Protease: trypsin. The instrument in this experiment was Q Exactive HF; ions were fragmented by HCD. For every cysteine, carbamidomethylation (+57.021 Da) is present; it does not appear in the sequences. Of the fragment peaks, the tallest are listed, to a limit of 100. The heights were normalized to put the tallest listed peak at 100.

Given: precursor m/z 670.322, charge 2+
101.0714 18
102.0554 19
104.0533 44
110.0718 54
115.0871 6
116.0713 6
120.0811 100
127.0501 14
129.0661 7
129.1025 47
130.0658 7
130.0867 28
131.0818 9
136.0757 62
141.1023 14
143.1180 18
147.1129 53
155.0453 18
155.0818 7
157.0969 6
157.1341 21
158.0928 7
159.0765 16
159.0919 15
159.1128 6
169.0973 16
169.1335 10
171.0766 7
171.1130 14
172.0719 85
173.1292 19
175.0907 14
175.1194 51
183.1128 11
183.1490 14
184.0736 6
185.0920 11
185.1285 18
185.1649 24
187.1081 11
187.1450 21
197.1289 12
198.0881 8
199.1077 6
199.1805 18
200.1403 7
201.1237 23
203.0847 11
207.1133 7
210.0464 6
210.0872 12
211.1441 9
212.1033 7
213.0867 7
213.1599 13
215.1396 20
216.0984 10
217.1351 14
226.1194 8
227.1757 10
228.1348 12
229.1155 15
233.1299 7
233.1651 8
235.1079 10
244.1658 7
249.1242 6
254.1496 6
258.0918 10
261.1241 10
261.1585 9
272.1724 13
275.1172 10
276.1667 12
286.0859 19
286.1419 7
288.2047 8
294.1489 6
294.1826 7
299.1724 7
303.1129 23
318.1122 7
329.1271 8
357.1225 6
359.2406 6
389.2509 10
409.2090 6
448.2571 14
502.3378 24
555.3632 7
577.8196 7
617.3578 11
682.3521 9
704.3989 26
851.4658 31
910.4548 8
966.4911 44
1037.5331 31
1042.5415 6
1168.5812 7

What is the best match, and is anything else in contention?
GNMADFSDILTR
ID confidence: 99%

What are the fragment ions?
104.0533	imm(M)
120.0811	imm(F)
155.0453	b2-NH3+
158.0928	y1-NH3+
172.0719	b2+
175.1194	y1+
275.1172	a3+
276.1667	y2+
286.0859	b3-NH3+
303.1129	b3+
318.1122	internal-MAD
357.1225	b4-NH3+
389.2509	y3+
502.3378	y4+
617.3578	y5+
704.3989	y6+
851.4658	y7+
966.4911	y8+
1037.5331	y9+
1168.5812	y10+

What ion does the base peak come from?
The signal at m/z 120.0811 corresponds to imm(F), namely the immonium ion of phenylalanine.

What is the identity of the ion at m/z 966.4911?
Ion y8+ is the peak at m/z 966.4911: the last 8 residues (DFSDILTR), charge 1+.

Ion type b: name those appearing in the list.
b2 and b3.

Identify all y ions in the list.
y1, y2, y3, y4, y5, y6, y7, y8, y9 and y10.